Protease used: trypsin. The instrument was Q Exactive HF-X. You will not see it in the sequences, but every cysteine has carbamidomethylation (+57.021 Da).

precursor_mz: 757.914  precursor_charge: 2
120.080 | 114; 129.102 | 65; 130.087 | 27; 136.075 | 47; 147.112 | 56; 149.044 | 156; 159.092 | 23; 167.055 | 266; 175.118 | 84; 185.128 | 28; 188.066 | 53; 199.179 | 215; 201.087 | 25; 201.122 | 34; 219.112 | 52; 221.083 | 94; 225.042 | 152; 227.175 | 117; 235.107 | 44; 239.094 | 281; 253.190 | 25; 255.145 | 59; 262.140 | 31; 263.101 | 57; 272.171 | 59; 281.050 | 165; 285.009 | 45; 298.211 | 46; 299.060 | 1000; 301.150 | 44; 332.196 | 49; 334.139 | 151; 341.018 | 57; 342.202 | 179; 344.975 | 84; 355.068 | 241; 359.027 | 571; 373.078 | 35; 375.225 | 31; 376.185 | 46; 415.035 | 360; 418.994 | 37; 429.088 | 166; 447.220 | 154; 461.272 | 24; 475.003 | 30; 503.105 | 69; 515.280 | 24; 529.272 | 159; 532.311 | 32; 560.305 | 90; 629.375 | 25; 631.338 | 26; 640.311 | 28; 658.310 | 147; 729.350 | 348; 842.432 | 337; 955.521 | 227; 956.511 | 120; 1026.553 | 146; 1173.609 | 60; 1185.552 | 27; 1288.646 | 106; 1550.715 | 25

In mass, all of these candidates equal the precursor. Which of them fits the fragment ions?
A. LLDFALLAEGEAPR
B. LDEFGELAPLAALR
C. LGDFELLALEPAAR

A
b and y ions that find a matching peak: 12 for A, 1 for B and 1 for C.

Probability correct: 0.99
Peak assignments:
120.080  F immonium
175.118  y1
199.179  a2
227.175  b2
255.145  y2-NH3
272.171  y2
298.211  int. ALL
332.196  int. FAL
334.139  int. DFA
342.202  b3
376.185  int. LDF
447.220  int. LDFA
529.272  y5
532.311  a5
560.305  b5
658.310  y6
729.350  y7
842.432  y8
955.521  y9
1026.553  y10
1288.646  y12